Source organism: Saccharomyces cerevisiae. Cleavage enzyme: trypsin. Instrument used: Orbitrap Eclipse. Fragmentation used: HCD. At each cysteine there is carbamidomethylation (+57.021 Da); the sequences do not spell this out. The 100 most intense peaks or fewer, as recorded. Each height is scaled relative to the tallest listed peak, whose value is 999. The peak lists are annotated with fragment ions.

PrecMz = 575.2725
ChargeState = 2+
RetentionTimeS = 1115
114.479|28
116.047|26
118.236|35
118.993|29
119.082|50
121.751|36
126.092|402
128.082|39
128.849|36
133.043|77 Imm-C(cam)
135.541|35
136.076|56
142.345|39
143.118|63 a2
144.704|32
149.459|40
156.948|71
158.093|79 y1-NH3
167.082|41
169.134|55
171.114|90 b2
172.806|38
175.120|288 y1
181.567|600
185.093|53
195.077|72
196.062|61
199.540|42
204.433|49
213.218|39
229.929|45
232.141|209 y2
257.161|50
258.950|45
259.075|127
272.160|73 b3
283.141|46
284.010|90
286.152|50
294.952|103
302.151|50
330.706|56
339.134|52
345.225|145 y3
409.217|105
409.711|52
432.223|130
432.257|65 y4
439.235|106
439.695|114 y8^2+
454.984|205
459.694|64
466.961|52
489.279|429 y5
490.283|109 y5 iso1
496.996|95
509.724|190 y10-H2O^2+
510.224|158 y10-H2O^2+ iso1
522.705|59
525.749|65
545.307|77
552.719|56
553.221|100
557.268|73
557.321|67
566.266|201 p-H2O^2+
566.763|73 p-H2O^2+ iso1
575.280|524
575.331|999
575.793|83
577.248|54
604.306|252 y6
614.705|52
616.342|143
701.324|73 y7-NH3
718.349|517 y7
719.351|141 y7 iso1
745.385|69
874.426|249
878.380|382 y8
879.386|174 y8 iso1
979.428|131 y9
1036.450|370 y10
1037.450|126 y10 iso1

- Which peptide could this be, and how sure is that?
    LGTCNDGSLGR (99%)
Probable co-eluting peptide: EM[+15.9949]EEAIEQR, 2+, precursor 575.76. Ions: y3 432.223, y4 545.307, y5 616.342, y6 745.385, y7 874.426